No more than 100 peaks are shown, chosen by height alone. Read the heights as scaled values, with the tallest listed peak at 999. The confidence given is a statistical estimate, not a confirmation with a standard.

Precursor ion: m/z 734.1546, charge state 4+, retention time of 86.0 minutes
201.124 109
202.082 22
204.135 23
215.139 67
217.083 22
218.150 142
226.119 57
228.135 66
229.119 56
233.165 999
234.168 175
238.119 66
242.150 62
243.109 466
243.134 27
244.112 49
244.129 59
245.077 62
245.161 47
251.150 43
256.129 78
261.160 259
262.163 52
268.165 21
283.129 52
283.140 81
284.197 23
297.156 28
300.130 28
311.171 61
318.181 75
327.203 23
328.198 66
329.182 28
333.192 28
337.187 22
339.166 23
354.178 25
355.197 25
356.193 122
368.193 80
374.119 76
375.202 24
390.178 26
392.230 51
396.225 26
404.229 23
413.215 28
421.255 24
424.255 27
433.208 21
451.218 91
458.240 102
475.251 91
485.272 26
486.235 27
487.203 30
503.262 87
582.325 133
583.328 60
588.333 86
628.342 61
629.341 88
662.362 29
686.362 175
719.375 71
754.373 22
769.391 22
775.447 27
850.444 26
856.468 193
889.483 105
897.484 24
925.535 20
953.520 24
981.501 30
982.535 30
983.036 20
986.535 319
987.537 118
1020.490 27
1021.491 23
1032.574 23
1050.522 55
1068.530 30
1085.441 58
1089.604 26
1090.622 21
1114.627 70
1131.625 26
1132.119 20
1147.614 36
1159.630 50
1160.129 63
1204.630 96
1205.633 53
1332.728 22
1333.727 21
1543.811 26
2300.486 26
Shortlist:
- FLGGQIGPTVGLHLNSLDKPGIMLGAEAK 99%
Formula: C132H217N35O38S
Calculated mass: 2932.5844 Da
Share of listed intensity explained: 60%
Cleavages seen: 15 of 28
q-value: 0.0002
Neutral mass: 2932.589 Da
Ions assigned:
- y(2)-NH3, 201.124
- int. NS, 202.082
- y(2), 218.150
- int. LN, 228.135
- int. LD, 229.119
- a(2), 233.165
- a(2) isotope, 234.168
- int. GPT-H2O, 238.119
- int. QI, 242.150
- int. GGQ, 243.109
- int. GGQ isotope, 244.112
- int. DK, 244.129
- int. LH, 251.150
- int. GPT, 256.129
- b(2), 261.160
- b(2) isotope, 262.163
- int. IGP, 268.165
- b(3), 318.181
- y(3)-H2O, 329.182
- int. GPTV, 355.197
- int. LGGQ, 356.193
- b(4), 375.202
- int. QIGP, 396.225
- int. GLHL, 421.255
- y(5), 475.251
- b(5)-NH3, 486.235
- b(5), 503.262
- y(6), 588.333
- y(7), 719.375
- y(9), 889.483
- y(17)++, 897.484
- y(19)++, 982.535
- y(19)++ isotope, 983.036
- y(10), 986.535
- y(10) isotope, 987.537
- y(11), 1114.627
- y(23)++, 1159.630
- y(23)++ isotope, 1160.129
- y(15), 1543.811
Further peaks fit a co-eluting peptide: SVLHESTLNSFMGLGPQAWK, 3+, precursor 734.71. Ions: y(2) 333.192, y(3) 404.229, y(5) 629.341, y(6) 686.362, b(7) 754.373, y(8) 856.468, b(9) 981.501, b(10) 1068.530

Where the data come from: Proteins were cut into peptides with trypsin. Tandem mass spectra were obtained on Q Exactive.